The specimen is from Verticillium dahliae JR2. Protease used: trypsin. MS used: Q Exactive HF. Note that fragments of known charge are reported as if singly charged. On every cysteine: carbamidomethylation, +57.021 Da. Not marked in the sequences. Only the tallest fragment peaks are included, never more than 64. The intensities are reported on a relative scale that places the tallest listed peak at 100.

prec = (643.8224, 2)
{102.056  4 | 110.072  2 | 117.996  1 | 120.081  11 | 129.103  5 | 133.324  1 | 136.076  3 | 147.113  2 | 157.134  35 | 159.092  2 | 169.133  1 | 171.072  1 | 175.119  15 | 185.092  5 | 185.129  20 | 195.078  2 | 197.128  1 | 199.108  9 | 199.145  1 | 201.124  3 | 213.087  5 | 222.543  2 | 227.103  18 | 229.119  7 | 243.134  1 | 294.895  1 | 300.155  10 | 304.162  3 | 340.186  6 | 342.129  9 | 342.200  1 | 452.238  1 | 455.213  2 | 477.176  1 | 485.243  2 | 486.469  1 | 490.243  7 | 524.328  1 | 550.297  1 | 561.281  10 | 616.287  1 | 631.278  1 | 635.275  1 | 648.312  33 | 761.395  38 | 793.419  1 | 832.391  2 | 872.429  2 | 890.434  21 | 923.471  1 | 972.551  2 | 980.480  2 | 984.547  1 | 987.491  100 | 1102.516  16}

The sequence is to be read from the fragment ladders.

Precursor (2+) at m/z 643.8224: neutral mass 1285.630 Da.

The y ladder begins at 19.018 (water plus a proton) and is read from the C-terminus:
y1 175.119: +156.101 = R
y2 304.162: +129.043 = E
y3 490.243: +186.081 = W
y4 561.281: +71.038 = A
y5 648.312: +87.031 = S
y6 761.395: +113.083 = L/I
y7 890.434: +129.039 = E
y8 987.491: +97.057 = P
y9 1102.516: +115.025 = D
Interval from the last y ion to the full peptide (MH+): 184.12 = a gap that could be A + L/I

b fragments, read from the N-terminus, starting with one proton (1.007):
b2 185.129: +184.122 = a gap that could be A + L/I
b3 300.155: +115.026 = D

From these steps alone: {184.122}DPELSAWER. Read L as L or I.

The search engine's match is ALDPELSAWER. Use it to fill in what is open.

184.122 = AL (calculated 184.121)
The peptide's calculated mass is 1285.630 Da.

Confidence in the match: 0.99
Peak annotations:
987.491  y8
761.395  y6
157.134  a2
648.312  y5
890.434  y7
185.129  b2
227.103  int. PE
1102.516  y9
175.119  y1
300.155  b3
561.281  y4
342.129  int. DPE
199.108  int. PE-CO
229.119  int. LD
490.243  y3
340.186  int. PEL
185.092  int. DP-CO
213.087  int. DP
102.056  E immonium
201.124  int. LS
304.162  y2
872.429  y7-H2O
159.092  W immonium
455.213  int. LDPE
485.243  y8-H2O++
243.134  int. EL
631.278  y5-NH3